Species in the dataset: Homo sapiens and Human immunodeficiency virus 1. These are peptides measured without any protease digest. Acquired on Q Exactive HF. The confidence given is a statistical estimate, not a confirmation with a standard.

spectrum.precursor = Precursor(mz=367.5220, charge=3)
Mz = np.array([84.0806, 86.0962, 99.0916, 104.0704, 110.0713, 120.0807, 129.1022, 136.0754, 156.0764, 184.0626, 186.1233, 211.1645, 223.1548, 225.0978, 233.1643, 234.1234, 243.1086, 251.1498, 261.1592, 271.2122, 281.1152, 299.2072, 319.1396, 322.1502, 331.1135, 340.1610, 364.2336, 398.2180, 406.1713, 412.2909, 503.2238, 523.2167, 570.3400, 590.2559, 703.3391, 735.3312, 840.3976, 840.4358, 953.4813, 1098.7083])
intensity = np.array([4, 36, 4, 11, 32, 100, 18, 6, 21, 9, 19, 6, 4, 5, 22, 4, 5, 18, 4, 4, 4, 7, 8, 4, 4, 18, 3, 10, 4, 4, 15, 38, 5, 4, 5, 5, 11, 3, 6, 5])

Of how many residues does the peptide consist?
Length: 9 residues.

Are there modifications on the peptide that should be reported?
No reportable modification.

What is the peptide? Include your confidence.
FLHLSPSHY
Certainty: 0.99

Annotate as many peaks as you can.
319.14: y2 +HY; 406.17: y3 +S; 503.22: y4 +P; 590.26: y5 +S; 703.34: y6 +L; 840.40: y7 +H; 953.48: y8 +L; 261.16: b2 +FL; 398.22: b3 +H; 243.11: y4-H2O 2+; 233.16: a2; 223.15: int. LH-CO; 225.10: int. SH; 251.15: int. LH; 322.15: int. PSH; 364.23: int. LHL; 86.10: Imm-L/I; 110.07: Imm-H; 120.08: Imm-F; 136.08: Imm-Y

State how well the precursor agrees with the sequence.
m/z (calc) = 367.5223; error = -0.8 ppm.

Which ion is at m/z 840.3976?
At m/z 840.3976 the ion is y7, which denotes the last 7 residues (HLSPSHY), charge 1+.

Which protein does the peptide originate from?
ER membrane protein complex subunit 1 (EMC1, Q8N766, Homo sapiens), residues 292 to 300.

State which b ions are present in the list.
b2 and b3.